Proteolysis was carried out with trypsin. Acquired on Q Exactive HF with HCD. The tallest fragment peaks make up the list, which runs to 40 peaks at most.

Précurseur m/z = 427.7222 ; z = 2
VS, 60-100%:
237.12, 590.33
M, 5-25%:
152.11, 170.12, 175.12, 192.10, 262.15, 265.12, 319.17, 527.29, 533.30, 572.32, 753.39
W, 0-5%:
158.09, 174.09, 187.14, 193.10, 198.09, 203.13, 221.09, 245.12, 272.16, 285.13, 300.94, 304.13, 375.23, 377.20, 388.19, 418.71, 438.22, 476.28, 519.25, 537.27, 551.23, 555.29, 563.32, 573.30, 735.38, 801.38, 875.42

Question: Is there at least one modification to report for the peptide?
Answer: Yes (hydroxyisobutyrylation on K4).

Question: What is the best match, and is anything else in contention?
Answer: TYGK[hydroxyisobutyryl]GSR
Reliability: 90%

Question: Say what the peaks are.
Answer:
158.09,y1-NH3
175.12,y1
193.10,internal YG-CO
221.09,internal YG
237.12,a2
245.12,y2-NH3
262.15,y2
265.12,b2
272.16,internal GK[hydroxyisobutyryl]
304.13,b3-H2O
319.17,y3
377.20,y6^2
418.71,precursor-H2O^2
519.25,b4-NH3
533.30,y4
572.32,y5-H2O
573.30,y5-NH3
590.33,y5
735.38,y6-H2O
753.39,y6

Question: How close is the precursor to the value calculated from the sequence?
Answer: The expected m/z is 427.7220, making the error +0.5 ppm.

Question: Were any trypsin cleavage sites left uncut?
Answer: Zero missed sites.